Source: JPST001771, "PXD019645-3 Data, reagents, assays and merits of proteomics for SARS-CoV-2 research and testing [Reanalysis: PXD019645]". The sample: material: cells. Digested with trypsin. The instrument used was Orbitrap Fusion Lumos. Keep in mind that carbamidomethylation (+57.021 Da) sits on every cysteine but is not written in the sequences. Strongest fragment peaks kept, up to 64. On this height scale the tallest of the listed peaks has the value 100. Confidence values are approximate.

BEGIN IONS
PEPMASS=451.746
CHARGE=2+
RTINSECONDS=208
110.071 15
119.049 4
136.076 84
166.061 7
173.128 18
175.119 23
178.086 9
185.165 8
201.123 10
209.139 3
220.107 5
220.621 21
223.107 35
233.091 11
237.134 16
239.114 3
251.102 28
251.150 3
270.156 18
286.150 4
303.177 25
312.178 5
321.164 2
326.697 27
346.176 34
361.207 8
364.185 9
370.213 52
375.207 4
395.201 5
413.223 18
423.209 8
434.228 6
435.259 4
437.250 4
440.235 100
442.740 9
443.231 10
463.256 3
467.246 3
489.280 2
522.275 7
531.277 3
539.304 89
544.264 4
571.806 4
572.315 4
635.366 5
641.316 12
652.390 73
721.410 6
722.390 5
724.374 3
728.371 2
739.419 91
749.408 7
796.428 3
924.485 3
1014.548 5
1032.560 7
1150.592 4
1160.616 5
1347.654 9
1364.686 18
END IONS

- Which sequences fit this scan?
  YSLVHQR - 0.99

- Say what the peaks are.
  175.119 = y1; 303.177 = y2; 440.235 = y3; 539.304 = y4; 270.156 = y4^2+; 652.390 = y5; 326.697 = y5^2+; 739.419 = y6; 370.213 = y6^2+; 251.102 = b2; 364.185 = b3; 463.256 = b4; 728.371 = b6; 286.150 = y2-NH3; 423.209 = y3-NH3; 522.275 = y4-NH3; 635.366 = y5-NH3; 721.410 = y6-H2O; 722.390 = y6-NH3; 361.207 = y6-H2O^2+; 233.091 = b2-H2O; 346.176 = b3-H2O; 223.107 = a2; 435.259 = a4; 442.740 = precursor-H2O^2+; 443.231 = precursor-NH3^2+; 173.128 = int SL-CO; 201.123 = int SL; 209.139 = int VH-CO; 237.134 = int VH; 437.250 = int SLVH; 110.071 = H immonium; 136.076 = Y immonium

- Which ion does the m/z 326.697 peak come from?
  m/z: 326.697 | Ion: y5^2+ | Description: the last 5 residues (LVHQR), charge 2+